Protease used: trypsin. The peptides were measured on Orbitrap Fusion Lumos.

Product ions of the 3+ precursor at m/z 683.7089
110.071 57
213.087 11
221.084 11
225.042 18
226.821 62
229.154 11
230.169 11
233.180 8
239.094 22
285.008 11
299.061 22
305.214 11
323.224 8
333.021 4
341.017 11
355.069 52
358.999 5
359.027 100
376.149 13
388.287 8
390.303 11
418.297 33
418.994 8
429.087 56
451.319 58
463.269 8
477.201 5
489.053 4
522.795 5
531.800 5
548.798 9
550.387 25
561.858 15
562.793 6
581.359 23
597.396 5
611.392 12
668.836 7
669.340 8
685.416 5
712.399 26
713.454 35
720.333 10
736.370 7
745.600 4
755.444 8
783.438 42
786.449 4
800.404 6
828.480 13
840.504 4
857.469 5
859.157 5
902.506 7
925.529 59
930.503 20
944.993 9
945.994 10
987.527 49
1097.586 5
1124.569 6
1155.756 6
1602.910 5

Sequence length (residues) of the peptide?
Number of residues: 12.

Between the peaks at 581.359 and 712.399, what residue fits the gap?
The separation is 131.040, consistent with methionine (M) at residue mass 131.040.

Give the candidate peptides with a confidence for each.
(tmtpro)-IYMAFGHPDYVK(tmtpro) - near certain, 99%

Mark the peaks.
y(1) (451.319), y(2) (550.387), y(3) (713.454), y(4) (828.480), y(5) (925.529), y(5)^2 (463.269), y(6)^2 (531.800), b(1) (418.297), b(2) (581.359), b(3) (712.399), b(4) (783.438), b(5) (930.503), b(6) (987.527), b(7)^2 (562.793), b(9)^2 (668.836), y(6)-H2O^2 (522.795), a(1) (390.303), a(4) (755.444), a(5) (902.506), internal PD (213.087), internal PDY (376.149), immonium H (110.071), cleaved tag (305.214), b(9)^2 iso1 (669.340)

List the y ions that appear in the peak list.
y1, y2, y3, y4, y5 and y6.

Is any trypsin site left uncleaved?
No, none.

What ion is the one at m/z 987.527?
mz=987.527; ion=b(6); description=the first 6 residues (IYMAFG), charge 1+

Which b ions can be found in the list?
b1, b2, b3, b4, b5, b6, b7 and b9.